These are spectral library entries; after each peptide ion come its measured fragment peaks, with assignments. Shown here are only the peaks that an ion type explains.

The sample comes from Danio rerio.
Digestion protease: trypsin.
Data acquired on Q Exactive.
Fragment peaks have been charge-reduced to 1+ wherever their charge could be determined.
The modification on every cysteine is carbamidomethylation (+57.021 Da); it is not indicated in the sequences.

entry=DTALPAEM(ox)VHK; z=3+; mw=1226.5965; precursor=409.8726
#	Product m/z	RA	label
1	102.056	6	imm. E
2	110.071	11	imm. H
3	129.102	15	y1-H2O
4	130.086	9	y1-NH3
5	141.102	9	int PA-CO
6	145.097	3	int TA-CO
7	147.113	20	y1
8	157.134	27	int AL-CO
9	169.097	8	int PA
10	173.093	4	int TA
11	185.128	5	int AL
12	189.087	30	a2
13	199.071	15	b2-H2O
14	217.082	11	b2
15	266.160	3	y2-H2O
16	270.109	13	b3-H2O
17	284.173	8	y2
18	445.175	5	int PAEM(ox)
19	470.747	4	y8²⁺
20	544.243	3	int PAEM(ox)V
21	659.318	7	y5
22	666.358	3	y6-CH4SO
23	681.302	3	int PAEM(ox)VH
24	730.353	12	y6
25	763.410	28	y7-CH4SO
26	809.400	13	y7-H2O
27	827.407	100	y7
END
Confidence: near certain

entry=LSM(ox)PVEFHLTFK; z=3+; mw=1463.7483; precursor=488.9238
#	Product m/z	RA	label
1	110.072	27	imm. H
2	120.081	100	imm. F
3	129.102	43	y1-H2O
4	130.086	25	y1-NH3
5	147.113	39	y1
6	173.128	21	a2
7	183.113	5	b2-H2O
8	201.123	14	b2
9	294.180	9	y2
10	326.170	5	int PVE
11	395.228	7	y3
12	645.369	4	y5
13	921.479	16	y7
14	1117.604	44	y9
15	1200.635	6	y10-CH4SO
END
Confidence: near certain